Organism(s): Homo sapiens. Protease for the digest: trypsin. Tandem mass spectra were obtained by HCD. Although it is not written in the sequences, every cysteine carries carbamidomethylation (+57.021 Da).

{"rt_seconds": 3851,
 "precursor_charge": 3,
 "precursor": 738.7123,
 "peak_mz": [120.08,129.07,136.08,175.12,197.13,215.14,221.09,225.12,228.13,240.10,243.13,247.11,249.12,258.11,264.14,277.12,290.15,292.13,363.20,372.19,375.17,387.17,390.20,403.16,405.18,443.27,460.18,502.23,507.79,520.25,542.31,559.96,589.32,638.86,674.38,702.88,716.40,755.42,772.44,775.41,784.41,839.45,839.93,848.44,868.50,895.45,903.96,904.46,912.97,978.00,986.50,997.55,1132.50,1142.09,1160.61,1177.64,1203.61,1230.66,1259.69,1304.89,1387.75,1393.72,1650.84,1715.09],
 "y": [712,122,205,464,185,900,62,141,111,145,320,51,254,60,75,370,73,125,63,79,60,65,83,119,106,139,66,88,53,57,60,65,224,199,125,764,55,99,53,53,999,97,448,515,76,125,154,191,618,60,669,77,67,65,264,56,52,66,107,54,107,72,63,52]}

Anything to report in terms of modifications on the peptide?
No, none to report.

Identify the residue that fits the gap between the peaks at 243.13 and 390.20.
Observed difference: 147.07. Matching residue: phenylalanine (F). Residue mass: 147.07.

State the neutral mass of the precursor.
Neutral mass = 3 × (m/z − 1.00728) = 2213.115 Da.

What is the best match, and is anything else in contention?
ELFEQYGAVYEINVLRDR
Estimated probability: 99%

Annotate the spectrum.
120.08 = F immonium; 129.07 = internal GA; 136.08 = Y immonium; 175.12 = y_1; 215.14 = a_2; 221.09 = internal YG; 225.12 = b_2-18; 228.13 = internal IN; 240.10 = internal EQ-18; 243.13 = b_2; 249.12 = internal FE-28; 258.11 = internal EQ; 264.14 = internal QY-28; 277.12 = internal FE; 290.15 = y_2; 292.13 = internal QY; 372.19 = b_3-18; 387.17 = internal FEQ-18; 390.20 = b_3; 405.18 = internal FEQ; 443.27 = y_7^2+; 507.79 = y_8^2+; 542.31 = y_4-17; 589.32 = y_9^2+; 638.86 = y_10^2+; 674.38 = y_11^2+; 702.88 = y_12^2+; 755.42 = y_6-17; 772.44 = y_6; 775.41 = y_13-18^2+; 784.41 = y_13^2+; 839.93 = y_14-17^2+; 848.44 = y_14^2+; 868.50 = y_7-17; 903.96 = y_15-18^2+; 904.46 = y_15-18^2+ isotope; 912.97 = y_15^2+; 986.50 = y_16^2+; 997.55 = y_8-17; 1160.61 = y_9-17; 1177.64 = y_9; 1259.69 = y_10-17; 1387.75 = y_12-17

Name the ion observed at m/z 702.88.
The ion observed at m/z 702.88 is y_12^2+. It represents the last 12 residues (GAVYEINVLRDR), charge 2+.